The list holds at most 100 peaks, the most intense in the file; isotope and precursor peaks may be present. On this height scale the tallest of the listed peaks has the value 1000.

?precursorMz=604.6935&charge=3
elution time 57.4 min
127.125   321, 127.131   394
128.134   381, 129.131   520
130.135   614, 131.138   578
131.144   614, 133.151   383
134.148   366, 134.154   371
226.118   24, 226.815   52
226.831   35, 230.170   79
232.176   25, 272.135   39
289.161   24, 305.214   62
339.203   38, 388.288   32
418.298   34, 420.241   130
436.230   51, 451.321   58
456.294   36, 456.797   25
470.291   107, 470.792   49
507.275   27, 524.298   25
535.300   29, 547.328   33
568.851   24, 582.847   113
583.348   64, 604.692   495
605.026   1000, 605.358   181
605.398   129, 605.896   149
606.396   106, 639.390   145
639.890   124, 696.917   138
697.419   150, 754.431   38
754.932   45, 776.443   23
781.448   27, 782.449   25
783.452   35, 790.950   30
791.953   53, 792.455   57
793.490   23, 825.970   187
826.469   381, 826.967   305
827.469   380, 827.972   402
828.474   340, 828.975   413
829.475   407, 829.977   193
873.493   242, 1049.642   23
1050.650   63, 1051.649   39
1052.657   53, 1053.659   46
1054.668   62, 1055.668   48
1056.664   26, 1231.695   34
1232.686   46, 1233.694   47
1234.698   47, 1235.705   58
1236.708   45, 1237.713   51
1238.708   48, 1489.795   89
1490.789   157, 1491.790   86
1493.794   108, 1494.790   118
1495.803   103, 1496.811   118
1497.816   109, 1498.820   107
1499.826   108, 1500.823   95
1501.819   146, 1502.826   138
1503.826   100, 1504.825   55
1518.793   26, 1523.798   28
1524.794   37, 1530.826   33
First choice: [TMTpro]-DSK[TMTpro]PGALVFNR (99%)
Molecular formula: C69[13C]14H136N18[15N]4O22
Calculated mass: 1811.0551 Da
Matched intensity: 54%
Cleavages seen: 9 of 10
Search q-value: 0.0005
Protein: Glutamine--tRNA ligase (glnS, Q6MN89)
Protein's organism: Bdellovibrio bacteriovorus
Precursor neutral mass: 1811.059 Da
Labelled peaks: 127.125 -> tag reporter | 127.131 -> tag reporter | 128.134 -> tag reporter | 129.131 -> tag reporter | 130.135 -> tag reporter | 131.138 -> tag reporter | 131.144 -> tag reporter | 133.151 -> tag reporter | 134.148 -> tag reporter | 134.154 -> tag reporter | 226.118 -> internal PGA | 272.135 -> y2-NH3 | 289.161 -> y2 | 305.214 -> intact tag | 339.203 -> internal PGAL | 420.241 -> b1 | 436.230 -> y3 | 470.291 -> b3++ | 470.792 -> b3++ isotope | 507.275 -> b2 | 535.300 -> y4 | 547.328 -> b5++ | 582.847 -> b6++ | 583.348 -> b6++ isotope | 604.692 -> prec+++ | 605.026 -> prec+++ isotope | 605.358 -> prec+++ 2nd isotope | 639.390 -> b7++ | 639.890 -> b7++ isotope | 696.917 -> y10++ | 697.419 -> y10++ isotope | 776.443 -> y7 | 873.493 -> y8

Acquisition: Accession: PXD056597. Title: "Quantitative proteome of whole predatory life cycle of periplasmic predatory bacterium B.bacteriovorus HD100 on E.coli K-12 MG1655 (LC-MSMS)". The sample is from Bdellovibrio bacteriovorus HD100. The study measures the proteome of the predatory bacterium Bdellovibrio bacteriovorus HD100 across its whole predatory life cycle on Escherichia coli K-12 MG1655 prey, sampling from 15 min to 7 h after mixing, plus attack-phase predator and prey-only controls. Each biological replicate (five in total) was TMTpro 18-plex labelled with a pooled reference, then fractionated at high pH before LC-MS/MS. Recorded for this sample: strain: HD100 and K-12 MG1655; material: cell pellet; genotype: wild type; medium: Ca/HEPES buffer. The proteins underwent trypsin digestion. The measurements were made on Orbitrap Fusion Lumos.